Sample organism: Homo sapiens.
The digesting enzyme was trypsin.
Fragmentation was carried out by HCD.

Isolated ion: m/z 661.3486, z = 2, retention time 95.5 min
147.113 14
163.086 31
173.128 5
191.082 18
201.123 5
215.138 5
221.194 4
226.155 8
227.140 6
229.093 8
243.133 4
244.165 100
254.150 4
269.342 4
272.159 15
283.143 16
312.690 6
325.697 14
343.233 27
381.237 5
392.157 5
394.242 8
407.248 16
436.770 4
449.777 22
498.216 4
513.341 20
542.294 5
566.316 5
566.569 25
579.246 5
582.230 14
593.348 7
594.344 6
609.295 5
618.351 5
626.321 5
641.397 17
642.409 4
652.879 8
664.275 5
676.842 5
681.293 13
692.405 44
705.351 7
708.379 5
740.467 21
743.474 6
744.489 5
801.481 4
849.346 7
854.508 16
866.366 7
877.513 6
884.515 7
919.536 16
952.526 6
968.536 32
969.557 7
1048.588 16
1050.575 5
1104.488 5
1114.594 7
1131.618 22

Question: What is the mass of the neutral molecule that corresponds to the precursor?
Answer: (m/z − 1.00728) × 2 = 1320.683 Da.

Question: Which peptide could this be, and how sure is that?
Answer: [Carbamyl]-FYNNVQGLVPK - 99%

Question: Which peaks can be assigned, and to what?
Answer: 244.165 y2, 163.086 a1, 343.233 y3, 1131.618 y10, 740.467 y7, 513.341 y5, 191.082 b1, 641.397 y6, 854.508 y8, 147.113 y1, 582.230 b4, 681.293 b5, 229.093 int NN, 226.155 y2-H2O, 1114.594 y10-NH3, 849.346 b7-NH3, 312.690 y6-NH3(2+), 227.140 y2-NH3, 566.316 y10(2+), 392.157 int YNN, 664.275 b5-NH3

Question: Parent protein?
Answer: Protein RRP5 homolog (PDCD11, Q14690), residues 561 to 571.

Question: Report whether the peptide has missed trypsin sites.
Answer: None were missed.

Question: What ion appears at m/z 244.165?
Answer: m/z 244.165 represents y2, namely the last 2 residues (PK), charge 1+.